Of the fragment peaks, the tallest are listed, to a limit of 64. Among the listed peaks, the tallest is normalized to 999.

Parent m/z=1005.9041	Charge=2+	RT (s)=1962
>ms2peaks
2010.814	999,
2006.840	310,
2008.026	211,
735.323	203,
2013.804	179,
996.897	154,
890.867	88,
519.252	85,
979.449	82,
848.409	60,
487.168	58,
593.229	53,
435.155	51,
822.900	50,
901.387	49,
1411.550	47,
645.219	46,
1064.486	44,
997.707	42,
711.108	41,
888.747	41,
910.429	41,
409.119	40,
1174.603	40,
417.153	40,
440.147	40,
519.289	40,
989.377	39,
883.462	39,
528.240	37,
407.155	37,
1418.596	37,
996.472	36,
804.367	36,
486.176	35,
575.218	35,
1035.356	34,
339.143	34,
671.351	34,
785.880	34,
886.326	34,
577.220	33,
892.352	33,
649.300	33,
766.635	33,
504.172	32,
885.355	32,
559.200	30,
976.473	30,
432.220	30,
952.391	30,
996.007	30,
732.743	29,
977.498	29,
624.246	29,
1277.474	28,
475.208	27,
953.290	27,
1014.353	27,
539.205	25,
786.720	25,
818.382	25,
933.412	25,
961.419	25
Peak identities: 432.220 [y3], 435.155 [b4], 440.147 [internal YEM[Oxidation]], 504.172 [b5-H2O], 519.252 [y4], 575.218 [b6-H2O], 593.229 [b6], 735.323 [y6], 848.409 [y7], 890.867 [y15++], 979.449 [y8], 996.897 [precursor-H2O++], 1014.353 [b9-H2O], 1418.596 [y11], 2010.814 [precursor]
Assignment: ETGM[Oxidation]SAYEM[Oxidation]MLSESQER
Chance of being right: 0.99
PTMs: oxidation on M4 and oxidation on M9 | Monoisotopic mass: 2009.8016 Da | Mass error: -4.0 ppm | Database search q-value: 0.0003 | From protein: Phosphoribosylformylglycinamidine synthase subunit PurL (purL, Q9A5F0) | Protein positions: 303-319 | Taxon: Caulobacter vibrioides

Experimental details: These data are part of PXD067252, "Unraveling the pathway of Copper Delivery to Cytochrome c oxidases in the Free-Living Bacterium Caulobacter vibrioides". The sample comes from Caulobacter vibrioides NA1000. Conditions of this sample: strain: NA1000; material: whole cells. Digestion of the proteins employed trypsin. Instrument = timsTOF Pro.